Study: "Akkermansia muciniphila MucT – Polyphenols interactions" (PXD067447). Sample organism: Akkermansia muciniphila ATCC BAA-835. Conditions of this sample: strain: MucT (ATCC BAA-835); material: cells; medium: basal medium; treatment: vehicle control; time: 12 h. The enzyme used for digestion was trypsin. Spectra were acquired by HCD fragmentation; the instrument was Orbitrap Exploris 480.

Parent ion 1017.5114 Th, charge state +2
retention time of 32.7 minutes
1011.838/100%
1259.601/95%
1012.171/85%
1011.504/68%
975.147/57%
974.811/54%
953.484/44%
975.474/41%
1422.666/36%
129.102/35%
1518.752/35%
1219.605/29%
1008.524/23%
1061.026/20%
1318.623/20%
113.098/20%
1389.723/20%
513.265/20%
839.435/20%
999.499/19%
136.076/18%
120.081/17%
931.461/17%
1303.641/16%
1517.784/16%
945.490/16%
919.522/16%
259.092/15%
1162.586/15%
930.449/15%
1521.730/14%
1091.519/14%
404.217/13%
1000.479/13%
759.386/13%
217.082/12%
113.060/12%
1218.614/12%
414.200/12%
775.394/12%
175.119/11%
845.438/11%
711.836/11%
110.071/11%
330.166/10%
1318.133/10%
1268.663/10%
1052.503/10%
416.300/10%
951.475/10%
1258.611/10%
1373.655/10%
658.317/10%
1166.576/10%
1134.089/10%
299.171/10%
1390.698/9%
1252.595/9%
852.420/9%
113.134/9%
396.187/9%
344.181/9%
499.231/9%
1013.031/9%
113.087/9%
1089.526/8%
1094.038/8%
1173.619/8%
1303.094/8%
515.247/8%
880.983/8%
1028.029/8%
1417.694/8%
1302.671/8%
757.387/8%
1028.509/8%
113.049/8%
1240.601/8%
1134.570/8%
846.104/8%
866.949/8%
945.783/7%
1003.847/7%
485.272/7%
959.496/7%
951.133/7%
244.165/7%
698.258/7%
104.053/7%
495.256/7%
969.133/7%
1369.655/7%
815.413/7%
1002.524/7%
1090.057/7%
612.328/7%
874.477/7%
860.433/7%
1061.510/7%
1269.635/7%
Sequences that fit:
#1 AGGLDVVYPAGFQTPEDAAR	85%
#2 something else	15%
Mass error: +11.2 ppm; Matched intensity: 23%; Bonds covered: 9 of 19
Fragment matches:
imm F 120.081
imm Y 136.076
y1 175.119
b4 299.171
b5-H2O 396.187
b5 414.200
a6 485.272
b6-H2O 495.256
b6 513.265
b7 612.328
y6 658.317
y13²⁺ 711.836
b8-H2O 757.387
b8 775.394
y18²⁺ 953.484
y10 1091.519
b13-NH3 1258.611
y12 1259.601
y13 1422.666
y14 1521.730